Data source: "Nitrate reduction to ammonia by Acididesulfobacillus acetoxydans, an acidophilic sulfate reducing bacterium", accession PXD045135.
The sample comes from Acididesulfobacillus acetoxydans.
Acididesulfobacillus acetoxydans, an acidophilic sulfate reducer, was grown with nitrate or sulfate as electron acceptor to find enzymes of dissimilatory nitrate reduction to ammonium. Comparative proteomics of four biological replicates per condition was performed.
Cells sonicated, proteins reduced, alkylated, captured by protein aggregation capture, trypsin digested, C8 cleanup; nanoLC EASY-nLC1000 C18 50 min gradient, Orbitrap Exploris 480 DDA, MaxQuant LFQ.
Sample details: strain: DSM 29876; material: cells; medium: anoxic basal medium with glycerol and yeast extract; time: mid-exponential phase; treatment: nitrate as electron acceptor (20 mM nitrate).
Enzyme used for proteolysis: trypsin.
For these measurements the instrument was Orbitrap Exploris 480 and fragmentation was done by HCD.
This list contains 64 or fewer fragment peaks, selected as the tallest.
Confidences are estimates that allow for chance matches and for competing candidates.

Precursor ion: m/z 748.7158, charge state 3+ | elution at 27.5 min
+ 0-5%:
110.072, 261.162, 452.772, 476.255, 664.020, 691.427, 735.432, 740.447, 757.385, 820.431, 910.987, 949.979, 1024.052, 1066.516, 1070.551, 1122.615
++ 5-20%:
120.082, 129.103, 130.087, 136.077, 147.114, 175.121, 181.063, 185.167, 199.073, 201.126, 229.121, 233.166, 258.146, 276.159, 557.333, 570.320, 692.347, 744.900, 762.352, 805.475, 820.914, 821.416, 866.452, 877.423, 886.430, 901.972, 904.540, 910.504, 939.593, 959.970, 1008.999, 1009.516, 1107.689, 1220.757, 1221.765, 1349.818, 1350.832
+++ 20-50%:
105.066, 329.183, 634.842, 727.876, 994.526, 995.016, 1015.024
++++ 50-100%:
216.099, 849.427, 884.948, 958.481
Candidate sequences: {"SQIFAGWADEPEVRNQIQR": "confident"}
Modified residues: none
Chemical formula: C98H150N30O31
Calculated mass: 2243.1083 Da
Cleavages seen: 9 of 18
From protein: Threonine synthase (DEACI_1402, A0A8S0WN63)
Residues: 364-382
Organism: Acididesulfobacillus acetoxydans
Measured neutral mass: 2243.126 Da
Residues whose order the peaks leave open: S1-Q2, A8-D9, P11-Q18
Ion assignments: {"175.121": "y1", "570.320": "y9^2", "634.842": "y10^2", "727.876": "y12^2", "820.914": "y13^2", "849.427": "y14^2", "884.948": "y15^2", "958.481": "y16^2", "1015.024": "y17^2", "216.099": "b2", "329.183": "b3", "476.255": "b4", "1122.615": "y9-NH3", "1070.551": "y18-NH3^2", "199.073": "b2-NH3", "201.126": "int(EV-CO)", "229.121": "int(EV)", "233.166": "int(IF-CO)", "261.162": "int(IF)", "120.082": "imm(F)", "821.416": "y13^2 13C"}